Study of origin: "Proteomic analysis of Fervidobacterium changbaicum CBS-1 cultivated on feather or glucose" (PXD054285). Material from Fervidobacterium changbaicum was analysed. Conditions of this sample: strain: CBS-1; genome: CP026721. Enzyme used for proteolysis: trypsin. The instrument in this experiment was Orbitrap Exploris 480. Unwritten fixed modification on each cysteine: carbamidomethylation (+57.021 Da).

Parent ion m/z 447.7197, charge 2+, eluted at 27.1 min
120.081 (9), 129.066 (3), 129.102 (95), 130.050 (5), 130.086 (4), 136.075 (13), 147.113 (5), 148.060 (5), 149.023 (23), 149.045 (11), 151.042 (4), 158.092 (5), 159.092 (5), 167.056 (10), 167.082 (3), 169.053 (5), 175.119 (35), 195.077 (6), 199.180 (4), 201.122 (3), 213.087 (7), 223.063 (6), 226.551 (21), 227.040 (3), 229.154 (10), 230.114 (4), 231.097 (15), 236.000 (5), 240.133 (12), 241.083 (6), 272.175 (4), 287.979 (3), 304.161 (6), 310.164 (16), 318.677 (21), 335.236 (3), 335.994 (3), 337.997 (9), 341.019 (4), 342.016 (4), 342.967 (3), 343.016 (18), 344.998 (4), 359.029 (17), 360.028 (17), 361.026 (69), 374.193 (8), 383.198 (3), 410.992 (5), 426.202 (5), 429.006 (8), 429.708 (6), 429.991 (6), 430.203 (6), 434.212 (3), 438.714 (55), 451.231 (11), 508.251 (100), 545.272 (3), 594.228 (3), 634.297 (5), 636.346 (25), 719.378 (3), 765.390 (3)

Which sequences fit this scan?
EEKGFER
Certainty: 0.99

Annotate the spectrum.
508.251 y4, 438.714 precursor-H2O 2+, 175.119 y1, 636.346 y5, 318.677 y5 2+, 310.164 y5-NH3 2+, 231.097 a2, 451.231 y3, 120.081 imm. F, 374.193 y6-H2O 2+, 304.161 y2, 241.083 b2-H2O, 426.202 b4-H2O, 158.092 y1-NH3, 765.390 y6, 383.198 y6 2+

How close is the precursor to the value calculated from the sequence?
Since the calculated m/z is 447.7194, the error works out to +0.6 ppm.

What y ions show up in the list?
y1, y2, y3, y4, y5 and y6.

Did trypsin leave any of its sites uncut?
1 (after K3).